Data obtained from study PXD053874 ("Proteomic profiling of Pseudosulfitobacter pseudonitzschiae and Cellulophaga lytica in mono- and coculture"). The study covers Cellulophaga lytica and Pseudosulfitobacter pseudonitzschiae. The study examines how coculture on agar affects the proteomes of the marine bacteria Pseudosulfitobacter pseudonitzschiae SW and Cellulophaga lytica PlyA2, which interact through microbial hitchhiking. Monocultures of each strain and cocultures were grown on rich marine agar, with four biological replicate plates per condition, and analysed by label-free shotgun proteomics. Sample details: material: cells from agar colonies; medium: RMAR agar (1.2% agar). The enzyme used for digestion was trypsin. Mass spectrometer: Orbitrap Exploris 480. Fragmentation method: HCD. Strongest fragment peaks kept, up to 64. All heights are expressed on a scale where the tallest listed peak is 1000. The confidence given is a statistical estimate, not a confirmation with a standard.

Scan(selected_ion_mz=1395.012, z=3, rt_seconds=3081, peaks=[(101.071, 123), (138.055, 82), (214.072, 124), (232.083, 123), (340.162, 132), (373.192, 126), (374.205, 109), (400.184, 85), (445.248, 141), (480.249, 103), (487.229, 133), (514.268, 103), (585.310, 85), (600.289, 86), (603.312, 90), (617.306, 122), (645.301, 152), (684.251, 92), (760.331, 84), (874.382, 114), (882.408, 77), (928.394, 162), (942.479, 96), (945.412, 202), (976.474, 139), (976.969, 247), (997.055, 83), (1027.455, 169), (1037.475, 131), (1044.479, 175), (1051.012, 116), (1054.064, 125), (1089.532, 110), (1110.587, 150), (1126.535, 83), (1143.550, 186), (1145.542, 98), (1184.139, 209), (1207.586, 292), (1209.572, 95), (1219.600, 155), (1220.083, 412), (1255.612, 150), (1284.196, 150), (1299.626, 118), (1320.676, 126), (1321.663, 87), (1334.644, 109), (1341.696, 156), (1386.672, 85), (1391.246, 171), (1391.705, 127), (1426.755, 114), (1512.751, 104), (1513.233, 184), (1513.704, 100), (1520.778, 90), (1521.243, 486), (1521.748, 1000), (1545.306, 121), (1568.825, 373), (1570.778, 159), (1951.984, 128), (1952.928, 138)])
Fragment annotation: 480.249 = y4; 617.306 = y5 +H; 1037.475 = y8 +YQE; 1207.586 = y10 +GL; 1320.676 = y11 +L; 1391.705 = y12 +A; 976.474 = y17²⁺; 1219.600 = y21²⁺; 373.192 = b3 +LMQ; 645.301 = b6 +SNA; 760.331 = b7 +D; 874.382 = b8 +N; 945.412 = b9 +A; 1044.479 = b10 +V; 1143.550 = b11 +V; 600.289 = y5-NH3; 928.394 = b9-NH3; 1027.455 = b10-NH3; 1126.535 = b11-NH3; 1570.778 = b15-NH3; 340.162 = internal-PNQ; 400.184 = internal-DNAV; 445.248 = internal-PYLA; 487.229 = internal-PNQF; 603.312 = internal-PYLASA; 101.071 = Q immonium; 976.969 = y17²⁺ M+1
Proposed peptides: {"LMQSNADNAVVPYLASAPNQFPMFNAALGLYQEHTMTK": "90%"}
Matched intensity: 38% | Cleavages seen: 15 of 37 | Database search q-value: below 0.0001 | Taxon: Cellulophaga lytica | Residues the ladder does not order: L1-Q3, S4-A6, P12-A17, P18-F21, P22-A26, G29-L30, Y31-E33, T35-K38